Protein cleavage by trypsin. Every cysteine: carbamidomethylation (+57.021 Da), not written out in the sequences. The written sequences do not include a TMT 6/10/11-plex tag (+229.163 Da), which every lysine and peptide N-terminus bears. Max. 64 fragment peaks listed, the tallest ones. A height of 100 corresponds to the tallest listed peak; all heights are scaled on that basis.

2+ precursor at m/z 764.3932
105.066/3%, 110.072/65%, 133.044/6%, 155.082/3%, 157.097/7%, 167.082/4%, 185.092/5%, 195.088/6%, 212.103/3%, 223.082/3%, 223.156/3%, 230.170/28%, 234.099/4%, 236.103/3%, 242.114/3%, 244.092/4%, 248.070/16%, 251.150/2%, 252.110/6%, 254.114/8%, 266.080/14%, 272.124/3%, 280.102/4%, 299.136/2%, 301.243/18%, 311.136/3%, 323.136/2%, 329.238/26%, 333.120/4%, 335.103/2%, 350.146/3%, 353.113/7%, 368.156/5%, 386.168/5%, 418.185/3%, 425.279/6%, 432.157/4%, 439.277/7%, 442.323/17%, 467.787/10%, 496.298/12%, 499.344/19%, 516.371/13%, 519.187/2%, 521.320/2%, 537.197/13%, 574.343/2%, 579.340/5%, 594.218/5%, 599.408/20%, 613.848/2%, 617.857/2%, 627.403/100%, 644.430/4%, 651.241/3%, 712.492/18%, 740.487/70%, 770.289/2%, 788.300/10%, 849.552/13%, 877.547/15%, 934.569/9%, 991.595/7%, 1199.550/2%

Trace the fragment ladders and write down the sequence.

The precursor sits at m/z 764.3932 with charge 2+, so the neutral mass is 1526.772 Da.

y series, C-terminal residue first, counted from water plus a proton (19.018):
y2 266.080: +247.062 = a gap that could be C(+57.02) + S
y3 353.113: +87.033 = S
y5 537.197: +184.084 = a gap that could be P + S
y6 594.218: +57.021 = G
y7 651.241: +57.023 = G
y8 788.300: +137.059 = H
y(n) 1199.550: +411.250 = a stretch that the mass alone does not identify
Going from the last y ion to the whole peptide (MH+): 328.23 = V with the terminal +229.16

b series, N-terminal residue first, counted from a proton (1.007):
b1 329.238: +328.231 = V with the terminal +229.16
b2 442.323: +113.085 = L/I
b3 499.344: +57.021 = G
b4 627.403: +128.059 = Q
b5 740.487: +113.084 = L/I
b6 877.547: +137.060 = H
b7 934.569: +57.022 = G
b8 991.595: +57.026 = G

That gives VLGQLHGG[184.084 Da]S[247.062 Da]; these steps do not settle the rest. L = Leu or Ile.

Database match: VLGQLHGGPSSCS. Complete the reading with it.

PS accounts for the 184.084 gap (calc. 184.085).
C[Carbamidomethyl]S accounts for the 247.062 gap (calc. 247.063).
Its calculated mass is 1526.771 Da, and the precursor gives 1526.772.

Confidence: high
Peak identities: {"627.403": "b4", "740.487": "b5", "110.072": "imm. H", "230.170": "whole tag", "329.238": "b1", "599.408": "a4", "499.344": "b3", "712.492": "a5", "301.243": "a1", "442.323": "b2", "248.070": "y2-H2O", "877.547": "b6", "266.080": "y2", "849.552": "a6", "537.197": "y5", "496.298": "b8^2", "467.787": "b7^2", "788.300": "y8", "934.569": "b7", "254.114": "int. PSS-H2O", "439.277": "b6^2", "157.097": "int. PS-CO", "991.595": "b8", "353.113": "y3", "252.110": "int. HGG", "133.044": "imm. C(cam)", "195.088": "int. HG", "185.092": "int. PS", "579.340": "b10-H2O^2", "594.218": "y6", "167.082": "int. PS-H2O", "432.157": "int. PSSC", "212.103": "int. GGP", "242.114": "int. GPS", "272.124": "int. PSS", "155.082": "int. GP", "651.241": "y7", "223.156": "int. LH-CO", "1199.550": "y12", "299.136": "int. GGPS", "519.187": "y5-H2O", "770.289": "y8-H2O", "335.103": "y3-H2O", "251.150": "int. LH"}